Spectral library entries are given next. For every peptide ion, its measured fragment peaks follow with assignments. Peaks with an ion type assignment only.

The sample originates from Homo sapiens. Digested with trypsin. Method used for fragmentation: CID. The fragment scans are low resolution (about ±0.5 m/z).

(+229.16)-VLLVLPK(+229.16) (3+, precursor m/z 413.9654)
[237.20, 76] = y2++
[293.74, 14] = y3++
[376.21, 9] = y1+
[377.16, 3] = y1+ isotope
[384.39, 100] = b5++
[399.84, 5] = y5++
[473.34, 85] = y2+
[474.34, 13] = y2+ isotope
[555.38, 3] = b3+
[654.49, 39] = b4+
[655.49, 12] = b4+ isotope
[767.56, 27] = b5+
[768.49, 10] = b5+ isotope
How sure: 0.90

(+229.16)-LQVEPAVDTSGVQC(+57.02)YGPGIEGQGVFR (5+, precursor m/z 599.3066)
[322.27, 23] = y2+
[421.32, 11] = y3+
[453.20, 14] = b2-H2O+ or y8++
[471.38, 31] = b2+
[472.33, 8] = b2+ isotope
[478.24, 45] = y4+
[479.33, 12] = y4+ isotope
[559.04, 69] = y11++
[570.18, 65] = b3+
[606.33, 12] = y5+
[663.35, 48] = y6+
[664.37, 15] = y6+ isotope
[699.37, 100] = b4+
[700.44, 33] = b4+ isotope
[720.69, 81] = y13++
[775.38, 10] = y7-NH3+ or y14-H2O++
[784.73, 59] = y14++
[792.28, 27] = y7+
[793.41, 10] = y7+ isotope
[857.40, 7] = b14++
[867.39, 9] = b6+
[905.34, 6] = y8+
How sure: 0.99

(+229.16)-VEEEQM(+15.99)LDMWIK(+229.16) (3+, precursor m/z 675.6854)
[376.15, 100] = y1+
[377.05, 7] = y1+ isotope
[489.23, 76] = y2+
[490.21, 25] = y2+ isotope
[496.29, 28] = b6++
[610.16, 60] = b8++
[716.35, 3] = b4+
[768.84, 80] = b10++
[806.34, 3] = y4+
[825.44, 86] = b11++
[921.42, 2] = y5+
[991.36, 2] = b6+
[1104.41, 6] = b7+
[1219.58, 5] = b8+
[1220.78, 3] = b8+ isotope
[1350.63, 5] = b9+
How sure: 0.99

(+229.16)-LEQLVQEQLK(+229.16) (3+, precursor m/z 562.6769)
[309.48, 12] = y3++
[376.28, 100] = y1+
[377.45, 9] = y1+ isotope
[406.91, 19] = b5++
[437.97, 25] = y5++
[470.98, 16] = b6++
[489.31, 29] = y2+
[490.31, 5] = y2+ isotope
[535.16, 16] = b7++ or y7-H2O++
[599.37, 19] = b8++ or y3-H2O+
[617.21, 14] = y3+
[618.03, 4] = y3+ isotope
[655.80, 65] = b9++
[812.45, 45] = b5+
[813.48, 8] = b5+ isotope
[940.47, 17] = b6+
[941.56, 8] = b6+ isotope
[1069.52, 3] = b7+
How sure: 0.99

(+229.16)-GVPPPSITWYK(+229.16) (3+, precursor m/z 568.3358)
[339.23, 2] = b5++
[376.32, 37] = y1+
[377.23, 6] = y1+ isotope
[382.81, 3] = b6++
[386.30, 19] = b2+
[387.26, 2] = b2+ isotope
[413.87, 9] = y4++
[430.39, 21] = b7-H2O++
[480.94, 45] = b8-H2O++
[489.87, 47] = b8++
[539.30, 100] = y2+
[540.35, 16] = y2+ isotope
[573.98, 31] = b9-H2O++
[582.99, 13] = b9++
[664.56, 35] = b10++
[725.37, 18] = y3+
[726.30, 6] = y3+ isotope
[746.45, 3] = b6-H2O+
[764.34, 3] = b6+
[765.43, 1] = b6+ isotope
[826.41, 6] = y4+
[827.45, 2] = y4+ isotope
[877.55, 7] = b7+
[878.56, 2] = b7+ isotope
[960.48, 15] = b8-H2O+
[961.52, 8] = b8-H2O+ isotope
[978.54, 8] = b8+
[979.64, 3] = b8+ isotope
How sure: 0.99